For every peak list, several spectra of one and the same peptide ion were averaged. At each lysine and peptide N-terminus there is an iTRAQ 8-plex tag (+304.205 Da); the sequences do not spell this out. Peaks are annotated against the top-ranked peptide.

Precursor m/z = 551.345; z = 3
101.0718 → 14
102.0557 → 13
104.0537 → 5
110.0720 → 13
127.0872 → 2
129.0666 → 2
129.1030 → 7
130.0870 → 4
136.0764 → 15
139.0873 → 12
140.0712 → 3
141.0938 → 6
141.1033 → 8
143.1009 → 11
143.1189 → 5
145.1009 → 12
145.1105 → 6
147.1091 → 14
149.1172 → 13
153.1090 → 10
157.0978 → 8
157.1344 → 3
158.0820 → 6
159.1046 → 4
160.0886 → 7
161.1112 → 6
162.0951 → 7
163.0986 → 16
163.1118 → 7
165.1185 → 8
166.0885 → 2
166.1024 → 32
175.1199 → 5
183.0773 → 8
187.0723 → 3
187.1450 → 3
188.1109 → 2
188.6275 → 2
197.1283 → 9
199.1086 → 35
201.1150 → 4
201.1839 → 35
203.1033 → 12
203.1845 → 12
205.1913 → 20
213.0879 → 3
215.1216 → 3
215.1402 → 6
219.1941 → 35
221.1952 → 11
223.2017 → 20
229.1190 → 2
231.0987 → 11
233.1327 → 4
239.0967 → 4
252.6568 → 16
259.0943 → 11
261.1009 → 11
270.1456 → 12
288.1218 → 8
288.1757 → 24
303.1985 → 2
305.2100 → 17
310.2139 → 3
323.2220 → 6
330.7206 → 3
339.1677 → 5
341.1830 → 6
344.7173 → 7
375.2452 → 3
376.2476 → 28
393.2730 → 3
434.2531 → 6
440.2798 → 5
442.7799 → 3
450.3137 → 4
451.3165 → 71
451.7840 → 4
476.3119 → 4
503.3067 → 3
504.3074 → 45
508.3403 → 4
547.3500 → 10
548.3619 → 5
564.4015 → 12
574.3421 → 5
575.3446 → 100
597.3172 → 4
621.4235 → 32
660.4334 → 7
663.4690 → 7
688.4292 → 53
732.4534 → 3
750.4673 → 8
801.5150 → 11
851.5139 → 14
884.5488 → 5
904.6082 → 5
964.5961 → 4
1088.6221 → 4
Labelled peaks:
- y_1 +K, 451.32
- y_2 +L, 564.40
- y_3 +G, 621.42
- y_4 +E, 750.47
- y_5 +T, 851.51
- y_6 +I, 964.60
- b_1 +A, 376.25
- b_2 +Q, 504.31
- b_3 +A, 575.34
- b_4 +I, 688.43
- b_5 +I, 801.52
- b_8 +TEG, 1088.62
- y_4-H2O, 732.45
- b_6-H2O, 884.55
- a_2, 476.31
- a_3, 547.35
- a_4, 660.43
- int TEG, 288.12
- Imm-Q, 101.07
- Imm-E, 102.06
- cleaved tag, 305.21
- a_3 13C, 548.36
Peptide matches: {"AQAIITEGLK": 0.99}
Formula: C60[13C]14H130N18[15N]2O21; Calculated monoisotopic mass: 1651.0130 Da; Backbone bonds with an ion: 9 of 9; From protein: Chaperonin GroEL (groEL, P0A6F5); Location: 96-105; Protein's organism: Escherichia coli; Residues the ladder does not order: none

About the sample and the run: Sample: Escherichia coli. Peptides were fragmented with HCD.